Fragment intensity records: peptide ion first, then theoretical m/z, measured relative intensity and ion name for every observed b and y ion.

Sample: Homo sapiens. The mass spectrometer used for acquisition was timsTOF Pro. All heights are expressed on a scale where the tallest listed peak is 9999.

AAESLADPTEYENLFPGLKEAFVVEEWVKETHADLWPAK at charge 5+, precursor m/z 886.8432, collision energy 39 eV
(359.16 7426) [b4]; (472.24 6357) [b5]; (501.28 2929) [y4]
(543.28 5859) [b6]; (614.37 2285) [y5]; (648.34 7001) [y11^2]
(658.30 9857) [b7]; (729.39 4213) [y6]; (755.36 3713) [b8]
(800.43 3286) [y7]; (937.49 5571) [y8]; (969.49 9999) [y16^2]
(1038.54 3857) [y9]; (1192.60 7358) [y20^2]

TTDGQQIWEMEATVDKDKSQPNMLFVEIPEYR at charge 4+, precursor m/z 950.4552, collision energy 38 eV
(282.64 9999) [y4^2]; (318.13 4621) [b3]; (564.28 7421) [y4]
(631.27 5151) [b6]; (677.36 8788) [y5]; (744.35 6894) [b7]
(806.40 3635) [y6]; (905.47 6816) [y7]; (1052.54 3864) [y8]
(1105.05 6664) [y18^2]; (1146.53 5302) [b20^2]

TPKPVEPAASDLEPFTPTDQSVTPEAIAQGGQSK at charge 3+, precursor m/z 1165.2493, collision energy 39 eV
(604.30 4626) [y6]; (652.37 6938) [b6]; (668.34 4401) [b13^2]
(675.34 6718) [y7]; (788.43 2462) [y8]; (790.40 7314) [b15^2]
(840.93 6938) [b16^2]; (907.45 2612) [y18^2]; (957.97 5595) [y19^2]
(978.53 3359) [b10]; (997.49 5971) [b19^2]; (1061.52 5449) [b20^2]
(1080.03 6640) [y21^2]; (1085.56 4626) [y11]; (1105.04 9999) [b21^2]
(1154.57 7460) [b22^2]; (1205.09 6342) [b23^2]; (1335.68 1791) [b13]
(1337.65 6044) [y26^2]; (1353.66 4477) [b26^2]; (1373.16 7016) [y27^2]
(1680.85 1418) [b16]

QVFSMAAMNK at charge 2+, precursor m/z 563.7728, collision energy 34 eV
(392.20 9999) [y3]; (463.23 5961) [y4]; (534.27 7338) [y5]
(665.31 6147) [y6]; (752.34 4311) [y7]; (899.41 5595) [y8]

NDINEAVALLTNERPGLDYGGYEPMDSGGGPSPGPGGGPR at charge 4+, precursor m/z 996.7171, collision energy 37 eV
(439.73 9345) [y10^2]; (525.26 9999) [y13^2]; (626.29 7621) [y15^2]
(694.36 5244) [y8]; (740.34 6474) [y17^2]; (777.40 8276) [b14^2]
(878.45 5000) [y10]; (992.49 5576) [y12]; (1053.56 738) [b10]
(1107.05 1557) [b21^2]; (1251.57 2376) [y15]; (1382.61 4426) [y16]

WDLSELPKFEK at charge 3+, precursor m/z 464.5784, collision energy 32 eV
(276.16 6142) [y2]; (324.69 9999) [y5^2]; (423.22 3640) [y3]
(485.26 2500) [b8^2]; (551.32 2934) [y4]; (648.37 5434) [y5]
(761.46 5541) [y6]; (890.50 2881) [y7]; (977.53 3369) [y8]

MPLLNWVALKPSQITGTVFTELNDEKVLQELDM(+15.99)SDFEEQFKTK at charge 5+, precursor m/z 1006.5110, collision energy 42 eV
(342.18 5873) [b3]; (376.26 7616) [y3]; (523.32 9203) [y4]
(528.77 7382) [y8^2]; (569.31 3650) [b5]; (651.38 3254) [y5]
(703.32 9999) [y11^2]; (739.91 6664) [b13^2]; (755.39 3571) [b6]
(760.83 2619) [y12^2]; (796.46 5873) [b14^2]; (846.98 6113) [b15^2]
(854.46 5239) [b7]; (881.90 8095) [y14^2]; (909.47 5000) [y7]
(925.50 3095) [b8]; (1038.58 7065) [b9]; (1052.00 5478) [y17^2]
(1056.54 3808) [y8]; (1164.13 8017) [b21^2]; (1166.68 3808) [b10]
(1238.08 5000) [y20^2]